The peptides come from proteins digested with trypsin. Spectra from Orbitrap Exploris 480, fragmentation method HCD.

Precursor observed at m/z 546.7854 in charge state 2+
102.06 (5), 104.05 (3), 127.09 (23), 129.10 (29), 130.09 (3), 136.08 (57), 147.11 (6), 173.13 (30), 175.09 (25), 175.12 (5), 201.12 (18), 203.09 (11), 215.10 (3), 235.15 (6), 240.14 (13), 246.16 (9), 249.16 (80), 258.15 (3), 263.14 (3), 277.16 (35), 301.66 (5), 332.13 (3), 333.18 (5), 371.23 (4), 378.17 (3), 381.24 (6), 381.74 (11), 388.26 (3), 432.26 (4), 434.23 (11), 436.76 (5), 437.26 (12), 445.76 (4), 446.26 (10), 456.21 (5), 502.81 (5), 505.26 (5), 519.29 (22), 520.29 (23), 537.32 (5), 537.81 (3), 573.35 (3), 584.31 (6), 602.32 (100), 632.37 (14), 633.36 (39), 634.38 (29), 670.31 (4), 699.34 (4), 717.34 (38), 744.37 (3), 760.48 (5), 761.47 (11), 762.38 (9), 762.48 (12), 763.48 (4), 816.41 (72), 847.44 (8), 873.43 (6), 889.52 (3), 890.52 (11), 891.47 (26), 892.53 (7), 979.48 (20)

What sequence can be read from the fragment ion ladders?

Neutral mass 1091.556 Da (precursor m/z 546.7854, 2+).

The y ions, taken from the C-terminus, build up from water plus a proton (19.018):
y1 147.11: +128.09 = K
y? 333.18: +186.07 = a gap consistent with W, or A + D, or E + G
y? 434.23: +101.05 = T
y? 505.26: +71.03 = A
y? 602.32: +97.06 = P
y? 717.34: +115.02 = D
y? 816.41: +99.07 = V
y? 979.48: +163.07 = Y
Between the last y ion and the whole peptide (MH+): 113.08 = L/I

The steps fix LYVDPAT<gap 186.07>K, where a mass stands for residues that they leave open. Each L may be isoleucine.

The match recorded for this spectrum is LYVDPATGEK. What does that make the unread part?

186.07: GE, 186.064 by calculation
The peptide's calculated mass is 1091.550 Da.

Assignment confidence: near certain, 99%
Identified fragments: 102.06 is immonium E, 129.10 is y1-H2O, 130.09 is y1-NH3, 136.08 is immonium Y, 147.11 is y1, 215.10 is int(VD), 235.15 is int(YV-CO), 249.16 is a2, 258.15 is y2-H2O, 263.14 is int(YV), 277.16 is b2, 301.66 is y6^2+, 333.18 is y3, 378.17 is int(YVD), 434.23 is y4, 456.21 is int(PATGE), 505.26 is y5, 584.31 is y6-H2O, 602.32 is y6, 717.34 is y7, 816.41 is y8, 979.48 is y9